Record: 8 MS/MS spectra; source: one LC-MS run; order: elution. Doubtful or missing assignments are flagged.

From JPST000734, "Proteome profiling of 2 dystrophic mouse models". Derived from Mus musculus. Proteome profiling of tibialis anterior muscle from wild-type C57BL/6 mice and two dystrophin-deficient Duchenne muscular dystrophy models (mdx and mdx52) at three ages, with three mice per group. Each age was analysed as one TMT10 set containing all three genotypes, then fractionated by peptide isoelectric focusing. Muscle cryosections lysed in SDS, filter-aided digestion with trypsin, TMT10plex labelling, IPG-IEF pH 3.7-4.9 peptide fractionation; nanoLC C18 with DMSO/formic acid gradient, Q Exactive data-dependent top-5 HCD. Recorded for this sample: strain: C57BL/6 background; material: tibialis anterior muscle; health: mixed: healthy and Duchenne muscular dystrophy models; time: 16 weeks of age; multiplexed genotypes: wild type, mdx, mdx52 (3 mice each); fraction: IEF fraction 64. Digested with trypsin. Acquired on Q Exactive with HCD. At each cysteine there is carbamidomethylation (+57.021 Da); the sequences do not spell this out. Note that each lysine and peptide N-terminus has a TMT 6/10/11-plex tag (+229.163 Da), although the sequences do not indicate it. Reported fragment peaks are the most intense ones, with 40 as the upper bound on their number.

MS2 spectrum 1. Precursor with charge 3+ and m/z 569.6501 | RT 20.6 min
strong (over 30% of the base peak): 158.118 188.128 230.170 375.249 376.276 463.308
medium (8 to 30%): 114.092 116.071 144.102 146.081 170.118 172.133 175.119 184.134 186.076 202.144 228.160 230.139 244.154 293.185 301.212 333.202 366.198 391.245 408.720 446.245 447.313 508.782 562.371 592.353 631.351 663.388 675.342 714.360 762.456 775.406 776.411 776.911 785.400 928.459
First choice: SEERAE[+14.0157]VAESK (0.85)
Monoisotopic mass: 1705.9252 Da | Source protein: Tropomyosin beta chain (Tpm2, P58774) | Observed mass: 1705.928 Da
Annotated peaks: [(376.276, "y1"), (463.308, "y2"), (592.353, "y3"), (663.388, "y4"), (762.456, "y5"), (631.351, "y9^2+"), (446.245, "b2"), (366.198, "b4^2+"), (714.360, "b4-NH3"), (785.400, "b5-NH3"), (928.459, "b6-NH3"), (230.170, "whole tag")]

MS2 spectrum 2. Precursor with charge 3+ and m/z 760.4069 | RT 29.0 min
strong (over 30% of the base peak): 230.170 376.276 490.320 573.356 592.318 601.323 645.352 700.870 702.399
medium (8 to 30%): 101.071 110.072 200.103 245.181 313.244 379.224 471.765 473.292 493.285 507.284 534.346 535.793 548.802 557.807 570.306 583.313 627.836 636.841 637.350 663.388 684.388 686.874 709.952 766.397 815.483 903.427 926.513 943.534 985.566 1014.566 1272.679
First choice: RLEEAGGATSAQIEM[+15.9949]NK (0.99)
Monoisotopic mass: 2278.1993 Da | Observed mass: 2278.199 Da | Specificity: one end was not made by the enzyme
Annotated peaks: [(376.276, "y1"), (490.320, "y2"), (637.350, "y3"), (766.397, "y4"), (583.313, "y8^2+"), (379.224, "b4^2+"), (471.765, "b7^2+"), (507.284, "b8^2+"), (557.807, "b9^2+"), (601.323, "b10^2+"), (1272.679, "b11"), (636.841, "b11^2+"), (700.870, "b12^2+"), (473.292, "y2-NH3"), (573.356, "y3-CH4SO"), (702.399, "y4-CH4SO"), (815.483, "y5-CH4SO"), (548.802, "b9-H2O^2+"), (592.318, "b10-H2O^2+"), (627.836, "b11-H2O^2+"), (200.103, "int. AQ"), (101.071, "imm(Q)"), (230.170, "whole tag")]

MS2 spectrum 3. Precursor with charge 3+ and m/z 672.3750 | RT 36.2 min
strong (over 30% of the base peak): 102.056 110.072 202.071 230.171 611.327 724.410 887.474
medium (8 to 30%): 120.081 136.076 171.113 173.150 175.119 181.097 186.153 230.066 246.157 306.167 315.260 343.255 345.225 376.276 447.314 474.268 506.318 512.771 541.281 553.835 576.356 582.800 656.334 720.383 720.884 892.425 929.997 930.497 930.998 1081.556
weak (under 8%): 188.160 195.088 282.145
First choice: LYQKDW[+31.9898]DEAK (0.90)
Monoisotopic mass: 2014.0980 Da | Source protein: Nebulin (Neb, A0A571BF58) | Observed mass: 2014.103 Da
Annotated peaks: [(376.276, "y1"), (447.314, "y2"), (576.356, "y3"), (343.255, "b1"), (506.318, "b2"), (553.835, "b5^2+"), (720.383, "b7^2+"), (892.425, "y5-NH3"), (315.260, "a1"), (102.056, "imm(E)"), (136.076, "imm(Y)"), (230.171, "whole tag"), (720.884, "b7^2+ isotope")]

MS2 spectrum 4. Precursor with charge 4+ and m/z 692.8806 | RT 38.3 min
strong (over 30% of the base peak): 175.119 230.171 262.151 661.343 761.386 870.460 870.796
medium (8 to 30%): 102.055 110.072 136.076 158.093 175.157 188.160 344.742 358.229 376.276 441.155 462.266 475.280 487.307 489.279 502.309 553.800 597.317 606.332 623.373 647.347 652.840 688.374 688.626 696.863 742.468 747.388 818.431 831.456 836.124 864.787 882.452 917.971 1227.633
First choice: TKCEESQAELEAALKESR via the M+2 peak (0.99)
Monoisotopic mass: 2765.4838 Da | Source protein: Myosin-3 (Myh3, P13541) | Observed mass: 2767.493 Da (M+2 peak)
Annotated peaks: [(175.119, "y1"), (262.151, "y2"), (502.309, "y7^2+"), (623.373, "y9^2+"), (344.742, "b2^2+"), (489.279, "b4^2+"), (553.800, "b5^2+"), (597.317, "b6^2+"), (661.343, "b7^2+"), (696.863, "b8^2+"), (761.386, "b9^2+"), (882.452, "b11^2+"), (917.971, "b12^2+"), (158.093, "y1-NH3"), (487.307, "int. KE"), (102.055, "imm(E)"), (230.171, "whole tag")]

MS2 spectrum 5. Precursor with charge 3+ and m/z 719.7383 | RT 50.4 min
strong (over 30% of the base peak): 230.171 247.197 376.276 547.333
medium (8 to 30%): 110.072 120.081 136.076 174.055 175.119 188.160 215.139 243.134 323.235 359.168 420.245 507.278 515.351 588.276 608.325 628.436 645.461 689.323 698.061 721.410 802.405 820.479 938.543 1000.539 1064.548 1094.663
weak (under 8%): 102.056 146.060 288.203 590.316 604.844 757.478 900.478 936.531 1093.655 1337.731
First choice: W[+3.9949]STLVEDYGVELRK (0.90)
Monoisotopic mass: 2156.1883 Da | Source protein: 26S proteasome non-ATPase regulatory subunit 12 (Psmd12, Q9D8W5) | Observed mass: 2156.193 Da
Annotated peaks: [(376.276, "y1"), (645.461, "y3"), (323.235, "y3^2+"), (1093.655, "y7"), (547.333, "y7^2+"), (604.844, "y8^2+"), (1337.731, "y9"), (420.245, "b1"), (507.278, "b2"), (608.325, "b3"), (721.410, "b4"), (820.479, "b5"), (1064.548, "b7"), (515.351, "y2-NH3"), (628.436, "y3-NH3"), (757.478, "y4-NH3"), (590.316, "b3-H2O"), (215.139, "int. TL"), (243.134, "int. EL"), (102.056, "imm(E)"), (136.076, "imm(Y)"), (230.171, "whole tag"), (1094.663, "y7 isotope")]

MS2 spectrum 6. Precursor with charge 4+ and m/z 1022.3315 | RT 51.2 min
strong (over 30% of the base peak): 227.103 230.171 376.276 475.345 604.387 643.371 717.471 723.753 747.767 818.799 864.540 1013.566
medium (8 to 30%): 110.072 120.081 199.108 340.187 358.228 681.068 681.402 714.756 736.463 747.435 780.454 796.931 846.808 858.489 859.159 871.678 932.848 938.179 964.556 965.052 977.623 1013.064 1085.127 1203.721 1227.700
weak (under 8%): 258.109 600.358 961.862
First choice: no reliable match
Observed mass: 4085.297 Da

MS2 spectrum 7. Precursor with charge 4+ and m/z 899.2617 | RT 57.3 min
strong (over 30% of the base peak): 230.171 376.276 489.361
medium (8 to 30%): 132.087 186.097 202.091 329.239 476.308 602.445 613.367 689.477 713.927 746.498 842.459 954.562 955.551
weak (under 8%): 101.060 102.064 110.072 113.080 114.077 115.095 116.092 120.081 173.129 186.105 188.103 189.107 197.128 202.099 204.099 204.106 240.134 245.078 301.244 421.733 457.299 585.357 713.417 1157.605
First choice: none found
Observed mass: 3593.018 Da

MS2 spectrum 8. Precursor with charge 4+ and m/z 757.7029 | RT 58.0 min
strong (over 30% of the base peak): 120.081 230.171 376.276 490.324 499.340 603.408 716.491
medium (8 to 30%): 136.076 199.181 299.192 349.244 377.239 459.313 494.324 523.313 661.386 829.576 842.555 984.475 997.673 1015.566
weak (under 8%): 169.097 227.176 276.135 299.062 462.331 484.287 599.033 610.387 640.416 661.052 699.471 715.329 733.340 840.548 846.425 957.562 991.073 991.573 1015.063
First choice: FLILITDGEAQDIVRDPAIALRK via the M+2 peak (0.50) / FLILITDGEAQDIVRDPALALRK via the M+2 peak (0.50)
Observed mass: 3026.782 Da (M+2 peak)
Annotated peaks, taking the likeliest candidate: [(376.276, "y1"), (997.673, "y7"), (499.340, "y7^2+"), (494.324, "y11^3+"), (599.033, "y14^3+"), (991.073, "y16^2+"), (661.052, "y16^3+"), (377.239, "b1"), (490.324, "b2"), (603.408, "b3"), (716.491, "b4"), (829.576, "b5"), (1015.063, "b16^2+"), (699.471, "y4-NH3"), (349.244, "a1"), (462.331, "a2"), (169.097, "int. PA"), (199.181, "int. LI-CO"), (227.176, "int. LI"), (484.287, "int. DIVR"), (120.081, "imm(F)"), (230.171, "whole tag"), (661.386, "y16^3+ isotope"), (991.573, "y16^2+ isotope"), (1015.566, "b16^2+ isotope")]